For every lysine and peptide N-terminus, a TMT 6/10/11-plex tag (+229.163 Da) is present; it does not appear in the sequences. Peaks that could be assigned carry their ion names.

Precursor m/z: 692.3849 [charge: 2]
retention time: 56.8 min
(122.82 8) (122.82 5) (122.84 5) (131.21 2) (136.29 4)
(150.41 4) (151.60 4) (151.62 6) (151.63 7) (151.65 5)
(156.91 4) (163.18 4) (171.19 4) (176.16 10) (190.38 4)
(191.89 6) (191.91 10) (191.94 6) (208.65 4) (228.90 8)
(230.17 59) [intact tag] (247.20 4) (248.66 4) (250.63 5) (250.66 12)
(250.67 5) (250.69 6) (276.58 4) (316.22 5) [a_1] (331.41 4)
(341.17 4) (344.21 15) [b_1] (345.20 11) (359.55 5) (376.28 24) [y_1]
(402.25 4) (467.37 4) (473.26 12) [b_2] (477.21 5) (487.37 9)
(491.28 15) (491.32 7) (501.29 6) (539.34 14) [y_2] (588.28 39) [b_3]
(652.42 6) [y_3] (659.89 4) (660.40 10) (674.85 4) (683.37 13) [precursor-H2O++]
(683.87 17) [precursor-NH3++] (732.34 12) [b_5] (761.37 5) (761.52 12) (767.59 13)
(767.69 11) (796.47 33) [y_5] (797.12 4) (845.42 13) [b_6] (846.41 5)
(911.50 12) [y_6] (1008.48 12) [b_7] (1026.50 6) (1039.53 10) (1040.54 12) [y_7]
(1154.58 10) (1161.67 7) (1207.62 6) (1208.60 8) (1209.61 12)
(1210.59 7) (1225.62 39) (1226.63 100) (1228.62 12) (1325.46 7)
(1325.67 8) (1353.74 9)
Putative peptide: NEDGSLYK
ID confidence: 99%
Not ruled out: none in contention
Modifications: only the fixed ones
Formula: C55[13C]8H100N12[15N]2O20
Cleavages seen: 6 of 7
Observed mass: 1382.755 Da
Residues whose order the peaks leave open: G4-S5

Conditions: The sample material stems from Lacticaseibacillus rhamnosus. Recorded for this sample: strain: BS-Pro-8 (KCTC 15876BP); material: bacterial vesicles (extracellular vesicles and cell-derived vesicles, pooled); method: TMT 6-plex, nano-LC C18, Orbitrap Exploris 480; tmt channels: extracellular vesicles and cell-derived vesicles. The proteins underwent trypsin digestion. MS2 fragmentation method: HCD.